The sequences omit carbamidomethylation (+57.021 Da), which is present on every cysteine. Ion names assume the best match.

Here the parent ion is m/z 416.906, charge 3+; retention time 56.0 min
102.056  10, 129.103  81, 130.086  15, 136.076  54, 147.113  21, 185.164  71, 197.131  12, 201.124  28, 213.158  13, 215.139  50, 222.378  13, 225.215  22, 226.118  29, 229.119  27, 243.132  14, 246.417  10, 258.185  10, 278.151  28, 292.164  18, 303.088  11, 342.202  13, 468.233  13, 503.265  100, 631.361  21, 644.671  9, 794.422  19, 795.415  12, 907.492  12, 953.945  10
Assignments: 147.113 [y1]; 278.151 [y2]; 503.265 [y4]; 631.361 [y5]; 794.422 [y6]; 907.492 [y7]; 213.158 [b2]; 342.202 [b3]; 129.103 [y1-H2O]; 130.086 [y1-NH3]; 185.164 [a2]; 201.124 [int(VE-CO)]; 215.139 [int(EL-CO)]; 226.118 [int(PQ)]; 229.119 [int(VE)]; 243.132 [int(EL)]; 292.164 [int(YK)]; 102.056 [imm E]; 136.076 [imm Y]
Likeliest peptide: LVELYKPQMK
Estimated probability: 0.99
Explained intensity: 84%
Species: Streptococcus pneumoniae

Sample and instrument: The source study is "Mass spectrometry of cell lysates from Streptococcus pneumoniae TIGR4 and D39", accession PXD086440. Organisms in this study: Streptococcus pneumoniae TIGR4 and Streptococcus pneumoniae D39. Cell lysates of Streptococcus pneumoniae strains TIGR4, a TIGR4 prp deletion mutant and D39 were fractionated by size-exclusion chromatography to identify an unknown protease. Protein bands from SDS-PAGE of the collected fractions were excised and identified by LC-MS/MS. Recorded for this sample: strain: D39; genotype: wild type; material: cell lysate; extract: size-exclusion fractions 4-5, >10 kDa, SDS-PAGE band. The proteins were cleaved with trypsin. Instrument | Q Exactive HF.